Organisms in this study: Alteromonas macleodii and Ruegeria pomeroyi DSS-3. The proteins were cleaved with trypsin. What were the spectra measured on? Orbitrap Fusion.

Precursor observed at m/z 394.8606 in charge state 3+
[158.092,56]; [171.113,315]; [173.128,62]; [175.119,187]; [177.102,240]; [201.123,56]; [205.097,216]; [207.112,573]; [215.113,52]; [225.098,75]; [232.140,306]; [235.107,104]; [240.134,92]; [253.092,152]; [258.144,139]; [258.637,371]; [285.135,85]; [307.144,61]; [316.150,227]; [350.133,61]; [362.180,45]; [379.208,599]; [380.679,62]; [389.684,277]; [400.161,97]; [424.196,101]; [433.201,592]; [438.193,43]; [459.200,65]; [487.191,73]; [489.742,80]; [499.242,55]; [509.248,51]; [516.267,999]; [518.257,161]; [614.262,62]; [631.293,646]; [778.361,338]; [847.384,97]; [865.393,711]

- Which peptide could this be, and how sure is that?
  FGLSFDHFGR - very high

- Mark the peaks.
  158.092 y1-NH3 | 171.113 int. GL | 173.128 int. LS-CO | 175.119 y1 | 177.102 a2 | 201.123 int. LS | 205.097 b2 | 207.112 int. SF-CO | 215.113 y2-NH3 | 225.098 int. DH-CO | 232.140 y2 | 235.107 int. SF | 240.134 int. GLS-H2O | 253.092 int. DH | 258.144 int. GLS | 258.637 y4++ | 285.135 int. HF | 307.144 y5-H2O++ | 316.150 y5++ | 350.133 int. SFD | 362.180 y3-NH3 | 379.208 y3 | 380.679 y6-H2O++ | 389.684 y6++ | 400.161 int. FDH | 424.196 y7-H2O++ | 433.201 y7++ | 487.191 int. SFDH | 489.742 y8++ | 499.242 y4-NH3 | 509.248 y9-H2O++ | 516.267 y4 | 518.257 y9++ | 614.262 y5-NH3 | 631.293 y5 | 778.361 y6 | 847.384 y7-H2O | 865.393 y7